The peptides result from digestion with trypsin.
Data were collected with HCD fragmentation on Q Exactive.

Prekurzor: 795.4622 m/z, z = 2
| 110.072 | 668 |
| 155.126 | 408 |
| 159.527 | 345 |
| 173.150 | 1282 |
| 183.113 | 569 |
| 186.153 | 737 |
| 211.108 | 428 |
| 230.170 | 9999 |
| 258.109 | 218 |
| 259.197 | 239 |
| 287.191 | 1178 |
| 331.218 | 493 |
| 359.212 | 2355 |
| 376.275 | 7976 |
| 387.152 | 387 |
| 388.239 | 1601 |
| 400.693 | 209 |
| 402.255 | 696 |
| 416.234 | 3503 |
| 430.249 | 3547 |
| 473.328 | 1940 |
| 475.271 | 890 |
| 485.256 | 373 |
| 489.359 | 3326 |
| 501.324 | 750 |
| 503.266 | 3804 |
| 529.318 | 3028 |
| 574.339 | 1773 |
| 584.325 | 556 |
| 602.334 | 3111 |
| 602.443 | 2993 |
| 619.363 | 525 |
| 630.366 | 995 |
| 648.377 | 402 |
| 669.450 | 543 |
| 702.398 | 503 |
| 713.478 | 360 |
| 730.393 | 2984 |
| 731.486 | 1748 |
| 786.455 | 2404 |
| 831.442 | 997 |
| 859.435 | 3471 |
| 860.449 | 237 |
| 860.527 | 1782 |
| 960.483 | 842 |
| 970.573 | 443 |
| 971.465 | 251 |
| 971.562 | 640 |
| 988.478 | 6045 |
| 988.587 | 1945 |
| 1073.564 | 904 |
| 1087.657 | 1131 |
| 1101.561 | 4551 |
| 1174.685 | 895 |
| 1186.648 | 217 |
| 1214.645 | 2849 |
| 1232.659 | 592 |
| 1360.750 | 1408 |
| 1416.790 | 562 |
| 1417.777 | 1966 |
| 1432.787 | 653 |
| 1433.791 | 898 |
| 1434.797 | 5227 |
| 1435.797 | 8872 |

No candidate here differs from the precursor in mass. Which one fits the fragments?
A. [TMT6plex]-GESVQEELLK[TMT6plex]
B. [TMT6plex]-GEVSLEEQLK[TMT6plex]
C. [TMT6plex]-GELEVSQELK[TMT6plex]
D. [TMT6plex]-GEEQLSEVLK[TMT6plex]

A, that is, [TMT6plex]-GESVQEELLK[TMT6plex].

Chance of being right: 99%
Fragment assignments: 230.170: whole tag, 258.109: int QE, 259.197: a1+, 287.191: b1+, 376.275: y1+, 387.152: int QEE, 388.239: a2+, 416.234: b2+, 475.271: a3+, 485.256: b3-H2O+, 489.359: y2+, 503.266: b3+, 574.339: a4+, 584.325: b4-H2O+, 602.334: b4+, 602.443: y3+, 702.398: a5+, 713.478: y4-H2O+, 730.393: b5+, 731.486: y4+, 786.455: precursor-H2O++, 831.442: a6+, 859.435: b6+, 860.527: y5+, 960.483: a7+, 970.573: y6-H2O+, 971.562: y6-NH3+, 988.478: b7+, 988.587: y6+, 1073.564: a8+, 1087.657: y7+, 1101.561: b8+, 1174.685: y8+, 1186.648: a9+, 1214.645: b9+